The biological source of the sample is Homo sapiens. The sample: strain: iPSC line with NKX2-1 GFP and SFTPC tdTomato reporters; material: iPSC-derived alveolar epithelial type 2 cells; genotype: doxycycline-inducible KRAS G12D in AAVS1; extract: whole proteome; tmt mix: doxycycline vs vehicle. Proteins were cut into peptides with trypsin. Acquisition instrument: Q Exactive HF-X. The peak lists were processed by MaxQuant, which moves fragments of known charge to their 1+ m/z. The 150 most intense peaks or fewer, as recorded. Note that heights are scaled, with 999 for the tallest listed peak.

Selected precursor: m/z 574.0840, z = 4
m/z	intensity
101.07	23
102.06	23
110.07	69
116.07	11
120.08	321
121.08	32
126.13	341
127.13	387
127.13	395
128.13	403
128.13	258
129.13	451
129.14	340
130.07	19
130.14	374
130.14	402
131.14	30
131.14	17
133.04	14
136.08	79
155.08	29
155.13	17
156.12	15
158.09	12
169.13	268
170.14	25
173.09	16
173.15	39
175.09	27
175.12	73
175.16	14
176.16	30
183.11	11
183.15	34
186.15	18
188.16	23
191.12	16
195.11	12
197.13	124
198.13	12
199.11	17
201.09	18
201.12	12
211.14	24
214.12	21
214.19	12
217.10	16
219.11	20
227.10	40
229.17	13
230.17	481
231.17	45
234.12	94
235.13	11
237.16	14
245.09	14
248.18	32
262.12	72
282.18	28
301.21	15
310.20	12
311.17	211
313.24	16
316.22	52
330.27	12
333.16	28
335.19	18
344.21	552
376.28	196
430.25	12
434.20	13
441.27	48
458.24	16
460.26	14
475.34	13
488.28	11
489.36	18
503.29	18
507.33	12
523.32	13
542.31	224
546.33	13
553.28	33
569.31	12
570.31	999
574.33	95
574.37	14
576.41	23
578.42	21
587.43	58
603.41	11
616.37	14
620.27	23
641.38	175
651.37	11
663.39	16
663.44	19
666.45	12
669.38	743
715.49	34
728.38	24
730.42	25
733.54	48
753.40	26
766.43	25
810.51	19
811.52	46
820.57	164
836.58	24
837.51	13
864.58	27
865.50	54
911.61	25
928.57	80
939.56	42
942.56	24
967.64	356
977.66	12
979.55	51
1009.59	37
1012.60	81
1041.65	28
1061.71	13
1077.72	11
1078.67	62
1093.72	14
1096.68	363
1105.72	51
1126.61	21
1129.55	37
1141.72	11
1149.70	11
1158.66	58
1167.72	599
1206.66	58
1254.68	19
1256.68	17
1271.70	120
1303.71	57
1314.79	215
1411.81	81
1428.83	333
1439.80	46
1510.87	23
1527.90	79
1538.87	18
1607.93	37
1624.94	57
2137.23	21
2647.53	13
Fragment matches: [(376.28, "y1"), (733.54, "y2"), (820.57, "y3"), (967.64, "y4"), (1096.68, "y5"), (1167.72, "y6"), (1314.79, "y7"), (1428.83, "y8"), (1527.90, "y9"), (1624.94, "y10"), (488.28, "y13++++"), (344.21, "b1"), (441.27, "b2"), (570.31, "b3"), (669.38, "b4"), (766.43, "b5"), (865.50, "b6"), (979.55, "b7"), (1126.61, "b8"), (1078.67, "y5-H2O"), (1149.70, "y6-H2O"), (1411.81, "y8-NH3"), (1510.87, "y9-NH3"), (1607.93, "y10-NH3"), (553.28, "b3-NH3"), (651.37, "b4-H2O"), (316.22, "a1"), (641.38, "a4"), (837.51, "a6"), (169.13, "int VP-CO"), (173.09, "int AE-CO"), (191.12, "int FA-CO"), (197.13, "int VP"), (199.11, "int PE-CO"), (201.09, "int AE"), (214.12, "int VN"), (219.11, "int FA"), (227.10, "int PE"), (234.12, "int NF-CO"), (262.12, "int NF"), (311.17, "int PVN"), (333.16, "int NFA"), (458.24, "int PVNF"), (102.06, "immonium E"), (120.08, "immonium F"), (230.17, "whole tag"), (126.13, "tag reporter"), (127.13, "tag reporter"), (127.13, "tag reporter"), (128.13, "tag reporter"), (128.13, "tag reporter"), (129.13, "tag reporter"), (129.14, "tag reporter"), (130.14, "tag reporter"), (130.14, "tag reporter"), (131.14, "tag reporter"), (131.14, "tag reporter"), (121.08, "immonium F isotope"), (170.14, "int VP-CO isotope"), (198.13, "int VP isotope"), (231.17, "whole tag isotope"), (235.13, "int NF-CO isotope")]
ID: (tmt)-NPEVPVNFAEFSK(tmt)K(tmt)
ID confidence: very strong
Not ruled out: none in contention
Chemical formula: C98[13C]12H172N21[15N]3O28 | Precursor error: -0.8 ppm | Matched intensity: 81% | Cleavages seen: 13 of 13 | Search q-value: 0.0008 | Protein: High mobility group protein B3 (HMGB3, O15347) | Precursor neutral mass: 2292.307 Da